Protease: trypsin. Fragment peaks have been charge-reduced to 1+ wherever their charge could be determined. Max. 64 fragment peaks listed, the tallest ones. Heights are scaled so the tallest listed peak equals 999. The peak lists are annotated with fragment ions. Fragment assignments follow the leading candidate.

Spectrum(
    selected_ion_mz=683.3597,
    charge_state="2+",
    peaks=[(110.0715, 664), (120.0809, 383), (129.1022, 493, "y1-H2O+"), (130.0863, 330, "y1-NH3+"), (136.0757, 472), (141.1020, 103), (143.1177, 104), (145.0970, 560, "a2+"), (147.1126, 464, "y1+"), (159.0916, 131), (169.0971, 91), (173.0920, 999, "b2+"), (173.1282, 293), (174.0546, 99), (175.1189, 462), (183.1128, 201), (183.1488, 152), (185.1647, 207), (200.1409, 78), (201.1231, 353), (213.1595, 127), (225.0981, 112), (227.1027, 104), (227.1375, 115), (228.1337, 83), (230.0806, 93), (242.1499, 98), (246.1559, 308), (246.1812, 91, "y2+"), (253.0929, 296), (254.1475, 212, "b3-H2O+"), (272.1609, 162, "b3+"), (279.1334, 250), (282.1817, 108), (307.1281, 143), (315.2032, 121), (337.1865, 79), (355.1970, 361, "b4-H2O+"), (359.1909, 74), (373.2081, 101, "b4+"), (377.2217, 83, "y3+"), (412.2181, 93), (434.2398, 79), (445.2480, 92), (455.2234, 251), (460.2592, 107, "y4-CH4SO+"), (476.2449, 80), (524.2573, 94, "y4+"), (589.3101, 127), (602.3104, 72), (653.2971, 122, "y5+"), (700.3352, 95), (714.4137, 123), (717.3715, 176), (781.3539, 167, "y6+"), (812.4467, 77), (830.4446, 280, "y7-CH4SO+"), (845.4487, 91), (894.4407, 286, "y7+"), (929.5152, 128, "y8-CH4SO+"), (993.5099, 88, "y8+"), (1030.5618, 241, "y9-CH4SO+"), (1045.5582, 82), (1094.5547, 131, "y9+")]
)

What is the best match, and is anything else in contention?
1. TAVTVLQEM(+15.99)MVK (high)